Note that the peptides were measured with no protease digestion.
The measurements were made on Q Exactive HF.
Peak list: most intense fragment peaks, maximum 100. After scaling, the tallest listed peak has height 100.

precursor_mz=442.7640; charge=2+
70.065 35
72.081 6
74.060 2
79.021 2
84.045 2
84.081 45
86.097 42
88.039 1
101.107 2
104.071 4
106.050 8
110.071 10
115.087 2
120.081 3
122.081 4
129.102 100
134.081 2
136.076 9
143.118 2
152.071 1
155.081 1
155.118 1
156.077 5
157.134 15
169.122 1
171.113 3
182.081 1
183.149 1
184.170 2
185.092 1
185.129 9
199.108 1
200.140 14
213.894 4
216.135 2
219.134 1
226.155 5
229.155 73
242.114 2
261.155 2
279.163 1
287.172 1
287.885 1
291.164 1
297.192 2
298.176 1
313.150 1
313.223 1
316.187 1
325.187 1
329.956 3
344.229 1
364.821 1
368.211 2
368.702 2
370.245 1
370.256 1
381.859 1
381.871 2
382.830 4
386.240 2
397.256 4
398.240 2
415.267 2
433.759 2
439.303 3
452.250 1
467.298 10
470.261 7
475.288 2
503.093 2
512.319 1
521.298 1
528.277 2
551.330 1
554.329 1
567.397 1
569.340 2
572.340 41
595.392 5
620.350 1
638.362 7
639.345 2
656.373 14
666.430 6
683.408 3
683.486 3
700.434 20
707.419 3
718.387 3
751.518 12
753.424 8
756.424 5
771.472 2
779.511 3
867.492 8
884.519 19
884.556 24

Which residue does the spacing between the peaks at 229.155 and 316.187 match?
Observed 87.032, residue mass 87.032, matched to serine (S).

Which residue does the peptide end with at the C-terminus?
L/I = leucine or isoleucine.

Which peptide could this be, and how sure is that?
- KSKAPGSPL	secure

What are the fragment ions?
70.065 = immonium P, 84.081 = immonium K-NH3, 86.097 = immonium L/I, 101.107 = a1, 199.108 = b2-NH3, 216.135 = b2, 229.155 = y2, 242.114 = internal PGS, 287.172 = internal SKA, 297.192 = internal KAP, 298.176 = y3-H2O, 313.150 = internal APGS, 316.187 = y3, 344.229 = b3, 368.211 = b8-H2O++, 368.702 = b8-NH3++, 397.256 = b4-H2O, 398.240 = b4-NH3, 415.267 = b4, 433.759 = precursor-H2O++, 452.250 = y5-H2O, 470.261 = y5, 512.319 = b5, 551.330 = b6-H2O, 569.340 = b6, 638.362 = b7-H2O, 639.345 = b7-NH3, 656.373 = b7, 753.424 = b8, 756.424 = y8, 884.519 = precursor
Probably mixed in: LAKPKAGIS/2 at m/z 442.78, with 106.050 = y1, 185.129 = b2, 219.134 = y2, 313.223 = b3, 475.288 = y5, 572.340 = y6, 666.430 = b7, 700.434 = y7, 771.472 = y8, 779.511 = b8